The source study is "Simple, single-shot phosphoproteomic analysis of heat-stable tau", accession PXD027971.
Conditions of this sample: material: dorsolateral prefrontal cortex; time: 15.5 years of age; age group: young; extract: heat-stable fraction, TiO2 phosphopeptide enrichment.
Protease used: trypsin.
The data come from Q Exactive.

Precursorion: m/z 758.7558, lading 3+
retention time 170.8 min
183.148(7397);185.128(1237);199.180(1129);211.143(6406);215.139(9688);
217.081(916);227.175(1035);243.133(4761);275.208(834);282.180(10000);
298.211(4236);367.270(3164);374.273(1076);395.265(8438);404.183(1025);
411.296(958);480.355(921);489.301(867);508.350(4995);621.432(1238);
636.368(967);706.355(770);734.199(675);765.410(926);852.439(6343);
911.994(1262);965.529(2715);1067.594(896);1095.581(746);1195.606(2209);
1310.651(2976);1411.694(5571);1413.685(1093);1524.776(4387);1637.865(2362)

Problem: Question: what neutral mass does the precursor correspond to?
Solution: The calculation (m/z − 1.00728) × 3 returns 2273.246 Da.

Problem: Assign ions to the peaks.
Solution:
* 275.208 = y2 +KK
* 374.273 = y3 +V
* 489.301 = y4 +D
* 636.368 = y5 +F
* 765.410 = y6 +E
* 852.439 = y7 +S
* 965.529 = y8 +I
* 1195.606 = y10 +TE
* 1310.651 = y11 +D
* 1411.694 = y12 +T
* 706.355 = y12++
* 1524.776 = y13 +I
* 1637.865 = y14 +I
* 243.133 = b2 +IE
* 215.139 = a2
* 183.148 = internal-PI-CO
* 185.128 = internal-IA
* 199.180 = internal-II-CO
* 211.143 = internal-PI
* 217.081 = internal-TD
* 227.175 = internal-II
* 282.180 = internal-PIA
* 298.211 = internal-IAI
* 395.265 = internal-PIAI
* 411.296 = internal-IAII
* 508.350 = internal-PIAII
* 621.432 = internal-PIAIII

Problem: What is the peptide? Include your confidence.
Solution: {"IEPIAIIITDTEISEFDVKK": "99%"}